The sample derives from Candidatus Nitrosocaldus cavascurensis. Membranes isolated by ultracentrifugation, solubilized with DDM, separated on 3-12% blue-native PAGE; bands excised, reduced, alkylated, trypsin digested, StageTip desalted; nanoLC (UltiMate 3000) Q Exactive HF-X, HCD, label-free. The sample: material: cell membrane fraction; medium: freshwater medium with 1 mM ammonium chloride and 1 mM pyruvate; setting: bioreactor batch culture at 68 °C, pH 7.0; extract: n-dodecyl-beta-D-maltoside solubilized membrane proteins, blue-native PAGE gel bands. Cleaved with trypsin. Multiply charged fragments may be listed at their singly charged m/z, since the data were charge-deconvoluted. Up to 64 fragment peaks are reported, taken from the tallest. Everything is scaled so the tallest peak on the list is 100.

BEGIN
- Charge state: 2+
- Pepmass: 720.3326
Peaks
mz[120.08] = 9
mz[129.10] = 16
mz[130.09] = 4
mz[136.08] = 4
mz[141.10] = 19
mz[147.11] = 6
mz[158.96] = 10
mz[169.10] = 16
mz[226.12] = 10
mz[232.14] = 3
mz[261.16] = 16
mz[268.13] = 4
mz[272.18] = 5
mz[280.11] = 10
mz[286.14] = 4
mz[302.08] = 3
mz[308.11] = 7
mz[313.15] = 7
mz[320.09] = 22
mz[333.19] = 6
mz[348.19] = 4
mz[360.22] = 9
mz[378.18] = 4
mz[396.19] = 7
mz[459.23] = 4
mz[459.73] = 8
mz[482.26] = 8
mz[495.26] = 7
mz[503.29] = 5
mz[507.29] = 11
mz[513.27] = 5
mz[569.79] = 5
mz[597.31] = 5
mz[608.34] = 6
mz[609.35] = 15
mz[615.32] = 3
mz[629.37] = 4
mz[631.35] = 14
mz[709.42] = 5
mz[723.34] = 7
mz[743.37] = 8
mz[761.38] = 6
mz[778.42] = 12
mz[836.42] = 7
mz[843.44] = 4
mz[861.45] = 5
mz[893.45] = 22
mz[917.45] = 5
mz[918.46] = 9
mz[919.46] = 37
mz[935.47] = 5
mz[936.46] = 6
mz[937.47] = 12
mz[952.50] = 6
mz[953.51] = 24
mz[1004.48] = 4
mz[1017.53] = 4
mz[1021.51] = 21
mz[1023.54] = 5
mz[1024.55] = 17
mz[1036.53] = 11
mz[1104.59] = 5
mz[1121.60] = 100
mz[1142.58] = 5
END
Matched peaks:
m/z 232.14: y2
m/z 333.19: y3
m/z 503.29: y5
m/z 631.35: y7
m/z 778.42: y8
m/z 893.45: y9
m/z 1021.51: y10
m/z 320.09: b3
m/z 1004.48: y10-NH3
m/z 302.08: b3-H2O
m/z 120.08: imm(F)
Proposed peptide: DGM(ox)VQDFGAGITGR [almost certain, 99%]
Mods: oxidation on M3 | Precursor error: -0.3 ppm | Matched intensity: 19% | Bonds covered: 8 of 13 | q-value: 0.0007 | Protein: Peptide/opine/nickel ABC uptake transporter, substrate-binding protein (NCAV_0776, A0A2K5AQR5) | Neutral mass: 1438.651 Da | Peptide ends: one end was not made by the enzyme | Residues the ladder does not order: D1-M3, G8-A9, G10-I11, G13-R14